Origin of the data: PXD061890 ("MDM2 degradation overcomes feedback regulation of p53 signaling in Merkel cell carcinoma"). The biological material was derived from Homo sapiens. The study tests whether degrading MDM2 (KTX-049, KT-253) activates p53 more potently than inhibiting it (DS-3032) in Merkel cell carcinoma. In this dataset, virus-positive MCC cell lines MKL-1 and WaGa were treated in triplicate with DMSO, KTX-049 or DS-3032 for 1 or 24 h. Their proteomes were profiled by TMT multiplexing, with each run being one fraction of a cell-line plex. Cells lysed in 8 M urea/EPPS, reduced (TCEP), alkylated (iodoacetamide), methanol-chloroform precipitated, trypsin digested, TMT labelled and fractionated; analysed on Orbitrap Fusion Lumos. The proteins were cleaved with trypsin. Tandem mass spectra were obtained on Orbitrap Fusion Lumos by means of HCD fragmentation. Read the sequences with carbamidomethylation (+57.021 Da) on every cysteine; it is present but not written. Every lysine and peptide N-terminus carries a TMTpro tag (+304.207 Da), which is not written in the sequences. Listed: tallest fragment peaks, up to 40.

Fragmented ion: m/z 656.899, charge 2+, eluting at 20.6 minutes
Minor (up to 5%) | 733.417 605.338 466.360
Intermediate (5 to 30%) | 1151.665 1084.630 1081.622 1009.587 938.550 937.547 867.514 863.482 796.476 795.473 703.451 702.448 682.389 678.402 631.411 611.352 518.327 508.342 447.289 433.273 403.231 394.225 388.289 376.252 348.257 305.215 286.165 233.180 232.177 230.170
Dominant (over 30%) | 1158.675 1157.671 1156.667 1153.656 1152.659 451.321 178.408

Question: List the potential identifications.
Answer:
- AAALACK (firm, 99%)

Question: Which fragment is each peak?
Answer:
  305.215 cleaved tag
  348.257 a1
  376.252 b1
  447.289 b2
  451.321 y1
  518.327 b3
  611.352 y2
  631.411 b4
  682.389 y3
  702.448 b5
  795.473 y4
  937.547 y6